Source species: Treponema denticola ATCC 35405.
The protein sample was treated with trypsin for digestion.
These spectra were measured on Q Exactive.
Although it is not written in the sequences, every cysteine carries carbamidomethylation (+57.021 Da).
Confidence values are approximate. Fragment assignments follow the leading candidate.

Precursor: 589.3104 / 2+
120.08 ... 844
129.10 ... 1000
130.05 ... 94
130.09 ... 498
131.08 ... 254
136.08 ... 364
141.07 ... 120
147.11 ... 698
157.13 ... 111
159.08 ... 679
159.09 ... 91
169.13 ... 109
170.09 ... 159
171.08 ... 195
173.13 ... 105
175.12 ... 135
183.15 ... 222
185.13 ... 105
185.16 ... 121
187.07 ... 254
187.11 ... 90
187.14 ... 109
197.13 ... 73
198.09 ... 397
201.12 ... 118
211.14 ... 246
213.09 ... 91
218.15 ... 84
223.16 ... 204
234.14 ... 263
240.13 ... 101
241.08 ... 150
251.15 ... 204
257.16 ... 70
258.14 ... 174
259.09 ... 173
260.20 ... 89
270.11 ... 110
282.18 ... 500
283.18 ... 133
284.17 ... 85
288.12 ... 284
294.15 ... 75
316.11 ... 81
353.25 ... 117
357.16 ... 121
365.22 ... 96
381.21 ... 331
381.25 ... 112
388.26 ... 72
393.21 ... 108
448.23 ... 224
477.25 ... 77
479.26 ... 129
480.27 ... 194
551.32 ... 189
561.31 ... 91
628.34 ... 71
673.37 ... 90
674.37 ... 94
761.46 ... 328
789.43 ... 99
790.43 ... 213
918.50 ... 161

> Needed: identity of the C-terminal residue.
K, that is, lysine.

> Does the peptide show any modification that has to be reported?
No modification to report.

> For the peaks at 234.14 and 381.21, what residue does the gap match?
The peaks are 147.07 apart, matching phenylalanine (F) with residue mass 147.07.

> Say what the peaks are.
y1 (147.11), y2 (234.14), y3 (381.21), y5 (551.32), y7 (761.46), b2 (159.08), b3 (288.12), y1-H2O (129.10), y1-NH3 (130.09), b2-H2O (141.07), b3-H2O (270.11), a2 (131.08), internal PLA (282.18), internal GEE (316.11), internal PLAV (381.25), immonium F (120.08)

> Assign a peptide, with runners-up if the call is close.
TGEEPLAVFSK (very high)

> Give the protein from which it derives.
Small ribosomal subunit protein uS7 (rpsG, Q73NV4), residues 54 to 64.

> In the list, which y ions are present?
y1, y2, y3, y5 and y7.

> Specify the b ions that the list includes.
b2 and b3.

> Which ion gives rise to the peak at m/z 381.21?
The ion at m/z 381.21 is y3, corresponding to the last 3 residues (FSK), charge 1+.